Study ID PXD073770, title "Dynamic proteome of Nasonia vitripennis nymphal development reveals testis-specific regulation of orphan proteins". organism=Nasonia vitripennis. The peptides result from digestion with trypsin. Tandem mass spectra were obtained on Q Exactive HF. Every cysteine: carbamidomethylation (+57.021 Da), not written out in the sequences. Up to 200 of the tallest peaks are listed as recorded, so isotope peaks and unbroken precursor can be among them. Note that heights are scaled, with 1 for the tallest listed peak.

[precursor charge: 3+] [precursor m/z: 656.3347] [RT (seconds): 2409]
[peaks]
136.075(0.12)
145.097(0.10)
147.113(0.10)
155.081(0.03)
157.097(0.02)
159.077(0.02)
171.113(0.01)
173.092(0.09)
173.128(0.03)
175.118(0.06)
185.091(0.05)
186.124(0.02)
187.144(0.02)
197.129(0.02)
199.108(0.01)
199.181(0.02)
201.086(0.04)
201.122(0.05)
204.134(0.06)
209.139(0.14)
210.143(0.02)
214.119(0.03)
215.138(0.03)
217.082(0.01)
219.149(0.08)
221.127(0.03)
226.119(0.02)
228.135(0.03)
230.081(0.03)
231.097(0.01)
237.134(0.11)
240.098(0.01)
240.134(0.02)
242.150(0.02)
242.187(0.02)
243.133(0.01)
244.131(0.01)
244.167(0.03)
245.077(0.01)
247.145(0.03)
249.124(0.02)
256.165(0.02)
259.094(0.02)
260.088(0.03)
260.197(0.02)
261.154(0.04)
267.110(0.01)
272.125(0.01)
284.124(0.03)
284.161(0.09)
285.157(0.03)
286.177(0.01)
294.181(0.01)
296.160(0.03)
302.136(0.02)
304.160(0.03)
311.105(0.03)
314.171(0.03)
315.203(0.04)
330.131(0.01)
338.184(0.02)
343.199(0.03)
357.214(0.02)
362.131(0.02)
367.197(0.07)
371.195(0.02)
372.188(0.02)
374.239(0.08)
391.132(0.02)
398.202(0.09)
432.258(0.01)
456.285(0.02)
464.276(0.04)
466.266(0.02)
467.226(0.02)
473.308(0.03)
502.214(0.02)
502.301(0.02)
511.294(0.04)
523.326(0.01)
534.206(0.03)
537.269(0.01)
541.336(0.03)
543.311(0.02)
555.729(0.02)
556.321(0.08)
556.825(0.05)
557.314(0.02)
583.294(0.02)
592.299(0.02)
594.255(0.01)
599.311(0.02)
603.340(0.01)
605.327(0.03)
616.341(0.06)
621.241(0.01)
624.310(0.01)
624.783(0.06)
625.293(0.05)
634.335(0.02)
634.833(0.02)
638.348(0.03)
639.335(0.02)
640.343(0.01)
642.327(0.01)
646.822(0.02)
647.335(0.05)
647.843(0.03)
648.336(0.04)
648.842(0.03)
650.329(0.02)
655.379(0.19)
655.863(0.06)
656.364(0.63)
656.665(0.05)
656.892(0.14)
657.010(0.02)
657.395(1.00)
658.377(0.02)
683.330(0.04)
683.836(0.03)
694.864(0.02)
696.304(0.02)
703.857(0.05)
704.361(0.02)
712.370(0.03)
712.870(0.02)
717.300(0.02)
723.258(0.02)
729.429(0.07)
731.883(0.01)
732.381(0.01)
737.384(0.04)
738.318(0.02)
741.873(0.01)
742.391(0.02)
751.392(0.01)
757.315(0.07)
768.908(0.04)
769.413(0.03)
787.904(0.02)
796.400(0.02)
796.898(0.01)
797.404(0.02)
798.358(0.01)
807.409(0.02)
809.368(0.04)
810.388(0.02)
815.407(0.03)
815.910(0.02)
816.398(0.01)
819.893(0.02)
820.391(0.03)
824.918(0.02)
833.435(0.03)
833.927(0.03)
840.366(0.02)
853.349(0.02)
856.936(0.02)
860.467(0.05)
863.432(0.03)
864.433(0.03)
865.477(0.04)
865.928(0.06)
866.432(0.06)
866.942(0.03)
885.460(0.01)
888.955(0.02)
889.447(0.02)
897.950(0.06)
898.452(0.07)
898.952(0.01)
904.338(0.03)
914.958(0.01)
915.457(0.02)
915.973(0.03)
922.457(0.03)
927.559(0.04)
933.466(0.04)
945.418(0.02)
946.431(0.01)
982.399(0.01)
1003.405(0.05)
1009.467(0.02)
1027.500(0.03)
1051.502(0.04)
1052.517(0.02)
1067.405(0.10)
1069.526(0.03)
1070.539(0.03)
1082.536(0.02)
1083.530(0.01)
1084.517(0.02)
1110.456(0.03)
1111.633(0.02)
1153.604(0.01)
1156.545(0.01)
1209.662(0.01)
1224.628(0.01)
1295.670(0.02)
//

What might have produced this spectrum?
1. HVTFASDGSSIKDGVVYGK [almost certain]

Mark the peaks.
  136.075 Y immonium
  147.113 y(1)
  186.124 y(2)-H2O
  204.134 y(2)
  209.139 a(2)
  210.143 a(2) isotope
  237.134 b(2)
  256.165 internal GVV
  260.088 internal SDG
  272.125 internal DGV
  338.184 b(3)
  357.214 internal IKD
  367.197 y(3)
  371.195 internal DGVV
  466.266 y(4)
  605.327 y(12)++
  650.329 p-H2O+++
  737.384 y(7)
  741.873 y(15)++
  815.407 y(16)++
  815.910 y(16)++ isotope
  865.477 y(8)
  865.928 y(17)++
  866.432 y(17)++ isotope
Likely interfering peptide: M(+15.99)SM(+15.99)KEVDEQMLNIQNK/3 at m/z 657.31, with y(2) 261.154, y(4) 502.301, y(5) 616.341, y(6) 729.429, b(6) 738.318, y(7) 860.467